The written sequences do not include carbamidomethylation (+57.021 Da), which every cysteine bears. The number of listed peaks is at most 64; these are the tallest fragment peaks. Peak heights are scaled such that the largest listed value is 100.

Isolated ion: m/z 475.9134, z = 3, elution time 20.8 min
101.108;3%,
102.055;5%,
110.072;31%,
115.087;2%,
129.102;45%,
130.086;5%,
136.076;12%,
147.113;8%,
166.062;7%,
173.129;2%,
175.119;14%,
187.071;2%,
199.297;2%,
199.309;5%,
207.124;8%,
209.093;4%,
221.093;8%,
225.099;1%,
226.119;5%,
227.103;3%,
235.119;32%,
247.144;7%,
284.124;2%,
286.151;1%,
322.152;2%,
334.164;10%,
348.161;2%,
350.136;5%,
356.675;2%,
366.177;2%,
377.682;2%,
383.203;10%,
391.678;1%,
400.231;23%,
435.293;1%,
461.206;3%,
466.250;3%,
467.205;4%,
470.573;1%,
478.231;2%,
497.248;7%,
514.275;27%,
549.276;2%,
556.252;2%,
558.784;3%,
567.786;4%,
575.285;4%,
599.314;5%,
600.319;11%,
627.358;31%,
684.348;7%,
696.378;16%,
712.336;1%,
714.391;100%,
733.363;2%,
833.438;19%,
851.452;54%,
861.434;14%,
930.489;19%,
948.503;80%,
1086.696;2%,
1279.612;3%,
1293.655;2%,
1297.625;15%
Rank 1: KYGEPHSLNPQR, 99%
PTMs: none
Monoisotopic mass: 1424.7161 Da
Precursor error: +1.6 ppm
Backbone bonds with an ion: 9 of 11
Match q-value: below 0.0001
Protein match: Uncharacterized protein (FUT82_03980, A0A0B7GXF1)
Position in protein: 135-146
Observed mass: 1424.718 Da
Peaks accounted for:
  714.391 y6
  948.503 y8
  851.452 y7
  235.119 internal PH
  110.072 Imm-H
  627.358 y5
  514.275 y4
  400.231 y3
  833.438 y7-H2O
  930.489 y8-H2O
  696.378 y6-H2O
  1297.625 y11
  175.119 y1
  136.076 Imm-Y
  383.203 y3-NH3
  207.124 internal PH-CO
  221.093 internal YG
  497.248 y4-NH3
  684.348 a6
  226.119 internal PQ
  350.136 internal YGE
  102.055 Imm-E
  575.285 b5
  209.093 internal EP-H2O
  567.786 y10 2+
  101.108 a1
  1279.612 y11-H2O
  227.103 internal EP
  558.784 y10-H2O 2+
  461.206 b4-NH3
  356.675 b6 2+
  284.124 internal GEP
  322.152 internal PHS
  348.161 b6-NH3 2+
  478.231 b4
  187.071 internal GE
  549.276 internal PHSLN
  286.151 y2-NH3
  712.336 b6
  391.678 b7-NH3 2+
  225.099 internal HS

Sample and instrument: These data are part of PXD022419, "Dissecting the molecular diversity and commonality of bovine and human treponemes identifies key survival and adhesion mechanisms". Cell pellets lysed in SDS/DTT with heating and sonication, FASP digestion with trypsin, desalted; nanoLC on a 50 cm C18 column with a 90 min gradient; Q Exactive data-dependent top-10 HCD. The sample: organism: Treponema phagedenis; material: cell pellet. Protein digestion was performed with trypsin. Recorded on Q Exactive.